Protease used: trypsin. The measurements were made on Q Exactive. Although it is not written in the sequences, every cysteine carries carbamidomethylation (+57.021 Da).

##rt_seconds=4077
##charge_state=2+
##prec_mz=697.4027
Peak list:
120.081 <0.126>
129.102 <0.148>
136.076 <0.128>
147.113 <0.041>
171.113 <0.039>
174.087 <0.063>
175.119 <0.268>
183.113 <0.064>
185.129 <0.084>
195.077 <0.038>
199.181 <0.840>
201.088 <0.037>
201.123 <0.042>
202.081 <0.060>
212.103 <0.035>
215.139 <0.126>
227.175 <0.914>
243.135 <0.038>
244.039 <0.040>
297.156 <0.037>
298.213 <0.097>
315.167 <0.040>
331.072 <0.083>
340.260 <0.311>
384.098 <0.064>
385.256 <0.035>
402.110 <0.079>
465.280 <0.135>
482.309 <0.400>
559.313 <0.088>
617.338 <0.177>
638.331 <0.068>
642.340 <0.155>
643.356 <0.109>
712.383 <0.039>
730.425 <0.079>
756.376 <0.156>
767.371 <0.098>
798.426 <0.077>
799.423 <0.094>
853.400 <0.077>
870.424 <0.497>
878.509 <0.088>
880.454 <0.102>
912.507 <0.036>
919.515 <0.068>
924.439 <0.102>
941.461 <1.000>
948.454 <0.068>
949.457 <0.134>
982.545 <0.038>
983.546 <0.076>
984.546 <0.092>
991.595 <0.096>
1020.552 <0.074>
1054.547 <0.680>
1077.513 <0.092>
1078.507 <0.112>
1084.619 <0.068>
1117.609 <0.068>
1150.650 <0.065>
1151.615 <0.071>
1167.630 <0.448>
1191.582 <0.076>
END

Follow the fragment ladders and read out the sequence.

Taking the precursor at m/z 697.4027 with its charge of 2+, we get a neutral mass of 1392.791 Da.

Series: y; read from: C-terminus; start: water plus a proton (19.018):
y1 175.119: +156.101 = R
y3 385.256: +210.137 = possibly L/I + P (order not shown)
y4 482.309: +97.053 = P
y5 642.340: +160.031 = C(+57.02)
y6 756.376: +114.036 = N
y7 870.424: +114.048 = N
y8 941.461: +71.037 = A
y9 1054.547: +113.086 = L/I
y10 1167.630: +113.083 = L/I
Spacing between the final y ion and MH+: 226.17 = a gap consistent with L/I + L/I

From a start of one proton (1.007), the b ions read from the N-terminal end:
b2 227.175: +226.168 = a gap consistent with L/I + L/I
b3 340.260: +113.085 = L/I

Combined: [226.168]LLANNCP[210.137]R. These steps give only the mass of each gap. Read L as L or I.

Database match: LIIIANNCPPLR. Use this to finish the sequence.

226.168: LI, 226.168 by calculation
210.137: PL, 210.137 by calculation
Calculated mass 1392.791 Da; observed 1392.791 Da.

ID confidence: 0.99
Marked peaks:
175.119,y1
385.256,y3
482.309,y4
642.340,y5
756.376,y6
870.424,y7
941.461,y8
1054.547,y9
1167.630,y10
227.175,b2
340.260,b3
465.280,y4-NH3
853.400,y7-NH3
924.439,y8-NH3
199.181,a2
185.129,IA internal
298.213,IIA internal